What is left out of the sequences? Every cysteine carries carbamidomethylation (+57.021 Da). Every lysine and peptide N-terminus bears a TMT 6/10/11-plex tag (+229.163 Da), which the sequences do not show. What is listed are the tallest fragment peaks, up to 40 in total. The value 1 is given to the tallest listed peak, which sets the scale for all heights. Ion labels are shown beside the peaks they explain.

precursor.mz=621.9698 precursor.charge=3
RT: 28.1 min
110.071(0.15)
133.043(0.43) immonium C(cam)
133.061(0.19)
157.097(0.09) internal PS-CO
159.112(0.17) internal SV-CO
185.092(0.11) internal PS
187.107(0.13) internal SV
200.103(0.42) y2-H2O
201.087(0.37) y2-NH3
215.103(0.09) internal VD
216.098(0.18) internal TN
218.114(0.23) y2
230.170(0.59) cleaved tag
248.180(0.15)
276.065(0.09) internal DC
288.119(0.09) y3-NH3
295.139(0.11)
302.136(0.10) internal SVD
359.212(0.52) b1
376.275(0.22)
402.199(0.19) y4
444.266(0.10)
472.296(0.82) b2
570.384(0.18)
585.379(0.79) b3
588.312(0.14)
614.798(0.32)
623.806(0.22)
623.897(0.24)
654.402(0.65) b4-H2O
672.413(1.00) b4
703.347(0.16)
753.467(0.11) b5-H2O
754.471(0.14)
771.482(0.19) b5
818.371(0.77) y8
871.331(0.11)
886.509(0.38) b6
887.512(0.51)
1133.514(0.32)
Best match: EILSVDCSTNNPSQA
Conf.: 0.99
Calculated monoisotopic mass: 1862.8883 Da; Precursor error: -0.4 ppm; Matched intensity: 72%; Backbone bonds with an ion: 9 of 14; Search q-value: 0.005; Protein's organism: Homo sapiens; Neutral mass: 1862.888 Da; Specificity: one end was not made by the enzyme

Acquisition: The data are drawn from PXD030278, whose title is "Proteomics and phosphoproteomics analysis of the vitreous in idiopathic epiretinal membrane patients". Sample species: Homo sapiens. The study characterizes the vitreous proteome and phosphoproteome of patients with idiopathic epiretinal membrane, compared with patients with idiopathic macular hole as controls, to find fibrosis-related biomarkers and therapeutic targets. Samples were TMT-labelled and pooled, with parallel reaction monitoring used for verification. Sample conditions: material: vitreous humor. Enzyme used for proteolysis: trypsin. Instrument and fragmentation method: Orbitrap Exploris 480, HCD.